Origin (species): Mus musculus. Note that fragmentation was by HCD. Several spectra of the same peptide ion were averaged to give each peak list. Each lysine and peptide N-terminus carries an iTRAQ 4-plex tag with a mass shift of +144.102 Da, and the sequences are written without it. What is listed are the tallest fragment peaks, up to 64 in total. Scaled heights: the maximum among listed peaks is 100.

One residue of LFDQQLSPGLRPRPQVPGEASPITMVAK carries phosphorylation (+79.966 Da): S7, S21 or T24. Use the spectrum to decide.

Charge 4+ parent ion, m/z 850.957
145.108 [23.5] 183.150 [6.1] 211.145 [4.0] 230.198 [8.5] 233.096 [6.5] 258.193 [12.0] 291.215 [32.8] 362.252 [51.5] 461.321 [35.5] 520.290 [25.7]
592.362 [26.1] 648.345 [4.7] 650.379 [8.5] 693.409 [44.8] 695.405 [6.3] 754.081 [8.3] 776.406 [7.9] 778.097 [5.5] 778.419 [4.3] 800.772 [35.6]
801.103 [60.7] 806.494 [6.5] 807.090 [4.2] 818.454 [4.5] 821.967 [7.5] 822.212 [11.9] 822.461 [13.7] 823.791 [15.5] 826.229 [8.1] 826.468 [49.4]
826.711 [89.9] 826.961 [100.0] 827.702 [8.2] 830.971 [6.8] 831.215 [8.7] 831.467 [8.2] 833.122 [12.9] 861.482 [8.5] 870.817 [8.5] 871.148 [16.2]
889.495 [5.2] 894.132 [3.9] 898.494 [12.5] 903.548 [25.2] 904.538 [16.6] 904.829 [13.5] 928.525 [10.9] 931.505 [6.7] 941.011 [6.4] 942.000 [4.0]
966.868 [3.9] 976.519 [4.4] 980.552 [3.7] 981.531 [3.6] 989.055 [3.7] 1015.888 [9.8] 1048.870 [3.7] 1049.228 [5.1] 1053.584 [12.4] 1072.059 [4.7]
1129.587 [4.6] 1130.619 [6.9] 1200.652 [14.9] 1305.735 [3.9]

The modified residue is S21: LFDQQLSPGLRPRPQVPGEAS[+79.9663]PITMVAK. Placement on S21 fits y5 at 693.409, y6 at 806.494 and y7 at 903.548; placement on T24 does not. When tested against b19 3+ at 754.081, b7 at 976.519 and b16 2+ at 989.055, the placement at S21 holds and the placement at S7 does not.

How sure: secure, 98%
Peaks accounted for: 291.215 = y1, 362.252 = y2, 461.321 = y3, 592.362 = y4, 693.409 = y5, 806.494 = y6, 903.548 = y7, 258.193 = b1, 520.290 = b3, 648.345 = b4, 776.406 = b5, 889.495 = b6, 976.519 = b7, 989.055 = b16 2+, 754.081 = b19 3+, 818.454 = b13-NH3 2+, 980.552 = b16-NH3 2+, 1200.652 = b21-H3PO4 2+, 230.198 = a1, 826.468 = prec-H3PO4 4+, 183.150 = internal-PI-CO, 211.145 = internal-PI, 233.096 = internal-TM, 145.108 = intact tag, 826.711 = prec-H3PO4 4+ isotope, 826.961 = prec-H3PO4 4+ 2nd isotope, 904.538 = y7 isotope